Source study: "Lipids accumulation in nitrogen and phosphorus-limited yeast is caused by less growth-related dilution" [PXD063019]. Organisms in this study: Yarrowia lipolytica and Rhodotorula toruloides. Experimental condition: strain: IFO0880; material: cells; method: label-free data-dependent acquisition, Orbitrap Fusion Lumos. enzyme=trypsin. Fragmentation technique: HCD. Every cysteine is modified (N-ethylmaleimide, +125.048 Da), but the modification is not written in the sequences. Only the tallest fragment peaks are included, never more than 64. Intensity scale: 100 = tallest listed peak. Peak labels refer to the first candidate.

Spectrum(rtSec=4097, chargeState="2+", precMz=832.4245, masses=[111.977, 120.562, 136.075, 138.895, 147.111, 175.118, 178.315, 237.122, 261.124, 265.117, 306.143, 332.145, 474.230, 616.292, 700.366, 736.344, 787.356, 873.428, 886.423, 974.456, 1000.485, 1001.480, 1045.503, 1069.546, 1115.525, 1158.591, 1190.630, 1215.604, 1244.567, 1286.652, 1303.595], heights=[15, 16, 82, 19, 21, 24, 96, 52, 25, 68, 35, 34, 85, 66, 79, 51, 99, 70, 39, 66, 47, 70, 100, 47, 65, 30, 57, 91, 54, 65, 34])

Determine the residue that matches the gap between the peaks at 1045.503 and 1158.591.
gap=113.088; residue=leucine or isoleucine (L/I); residue mass=113.084

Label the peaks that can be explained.
175.118,y1 +R
474.230,y4 +PSD
873.428,y7 +HYV
974.456,y8 +T
1045.503,y9 +A
1158.591,y10 +L
1215.604,y11 +G
1286.652,y12 +A
700.366,y13++ +L
265.117,b2 +TY
1190.630,b11
237.122,a2
136.075,immonium Y

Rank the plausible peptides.
TYLAGLATHYVPSDR
Conf.: 99%